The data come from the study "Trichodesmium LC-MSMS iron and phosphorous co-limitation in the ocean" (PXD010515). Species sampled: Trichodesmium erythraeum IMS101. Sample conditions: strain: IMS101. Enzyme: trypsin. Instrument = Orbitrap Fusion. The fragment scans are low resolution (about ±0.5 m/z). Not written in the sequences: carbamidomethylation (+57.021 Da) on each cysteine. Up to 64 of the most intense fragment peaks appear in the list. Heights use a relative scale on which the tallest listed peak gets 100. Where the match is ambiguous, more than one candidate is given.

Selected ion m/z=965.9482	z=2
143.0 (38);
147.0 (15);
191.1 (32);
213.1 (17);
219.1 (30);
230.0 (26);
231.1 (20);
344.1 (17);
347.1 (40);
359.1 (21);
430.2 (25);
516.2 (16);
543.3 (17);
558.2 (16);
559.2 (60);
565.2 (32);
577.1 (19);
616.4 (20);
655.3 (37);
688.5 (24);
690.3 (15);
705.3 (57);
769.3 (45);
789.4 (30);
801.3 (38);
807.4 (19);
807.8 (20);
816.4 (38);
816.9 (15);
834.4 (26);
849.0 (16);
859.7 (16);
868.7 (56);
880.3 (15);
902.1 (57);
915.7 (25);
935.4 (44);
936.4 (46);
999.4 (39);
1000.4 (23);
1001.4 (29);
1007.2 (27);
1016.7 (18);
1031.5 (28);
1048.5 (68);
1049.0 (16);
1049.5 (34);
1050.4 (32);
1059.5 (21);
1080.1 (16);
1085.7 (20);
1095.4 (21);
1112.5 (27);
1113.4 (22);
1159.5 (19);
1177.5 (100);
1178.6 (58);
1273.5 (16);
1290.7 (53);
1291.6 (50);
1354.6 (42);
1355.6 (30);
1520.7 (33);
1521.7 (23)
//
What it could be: {"SMQTELEITEGM[Oxidation]RFDK": "99%"}
Modified residues: oxidation on M12
Elemental formula: C80H131N21O30S2
Calculated mass: 1929.8812 Da
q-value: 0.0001
Protein match: Chaperonin GroEL 2 (groEL2, Q10WQ4)
Taxon: Trichodesmium erythraeum
Measured neutral mass: 1929.882 Da
Peak assignments:
mz,ion
147.0,y1 +K
565.2,y4 +RFD
769.3,y6 +GM[Oxidation]
999.4,y8 +TE
1112.5,y9 +I
1354.6,y11 +LE
219.1,b2 +SM
347.1,b3 +Q
577.1,b5 +TE
690.3,b6 +L
880.3,y7-H2O
1095.4,y9-NH3
430.2,b4-H2O
559.2,b5-H2O
801.3,b7-H2O
191.1,a2
1000.4,y8 iso1
1113.4,y9 iso1
1355.6,y11 iso1